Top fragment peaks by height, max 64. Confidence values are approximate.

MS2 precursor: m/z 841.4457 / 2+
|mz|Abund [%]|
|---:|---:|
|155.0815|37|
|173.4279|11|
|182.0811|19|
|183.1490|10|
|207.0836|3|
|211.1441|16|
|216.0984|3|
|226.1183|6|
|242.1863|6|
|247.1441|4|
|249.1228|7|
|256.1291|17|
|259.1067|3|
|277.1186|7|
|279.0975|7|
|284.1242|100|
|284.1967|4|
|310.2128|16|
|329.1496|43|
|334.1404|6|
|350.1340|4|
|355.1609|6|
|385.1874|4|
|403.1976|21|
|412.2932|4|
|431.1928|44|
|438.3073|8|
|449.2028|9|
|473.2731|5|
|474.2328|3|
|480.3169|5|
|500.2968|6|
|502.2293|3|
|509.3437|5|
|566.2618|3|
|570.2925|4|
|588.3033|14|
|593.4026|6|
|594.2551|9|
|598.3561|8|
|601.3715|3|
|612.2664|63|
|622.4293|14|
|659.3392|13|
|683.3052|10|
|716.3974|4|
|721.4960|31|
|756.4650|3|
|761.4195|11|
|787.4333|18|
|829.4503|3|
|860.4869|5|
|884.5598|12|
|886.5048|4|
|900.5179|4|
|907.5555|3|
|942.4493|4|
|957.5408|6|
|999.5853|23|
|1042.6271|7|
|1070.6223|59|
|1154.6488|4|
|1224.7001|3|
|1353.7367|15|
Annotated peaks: y1 182.0811 | internal-APG 226.1183 | internal-DAP 284.1242 | b3 284.1967 | internal-PIV 310.2128 | y2 329.1496 | internal-GEF 334.1404 | internal-YDA 350.1340 | internal-APGE 355.1609 | b4 412.2932 | internal-PGEF 431.1928 | internal-KPIV 438.3073 | internal-VYDA 449.2028 | internal-PIVY 473.2731 | b9(2+) 500.2968 | b5 509.3437 | internal-PIVYD 588.3033 | y5-18 594.2551 | y5 612.2664 | b6 622.4293 | internal-PIVYDA 659.3392 | y6 683.3052 | b7 721.4960 | b8 884.5598 | b9 999.5853 | a10 1042.6271 | b10 1070.6223 | b12 1224.7001 | b13 1353.7367
Match: LGLKPIVYDAPGEFY (confident)
Mods: none
Formula: C82H120N16O22
Mass error: +0.3 ppm
Intensity explained: 68%
Protein: Thioredoxin-like fold domain-containing protein (BVRB_7g179520, A0A0J8BAM8)
Observed mass: 1680.877 Da
Order not shown by the fragments: L1-L3, P11-G12

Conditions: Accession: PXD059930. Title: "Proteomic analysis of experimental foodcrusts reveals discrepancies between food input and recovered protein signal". The digesting enzyme was trypsin. How were the spectra acquired? On Orbitrap Fusion, using HCD.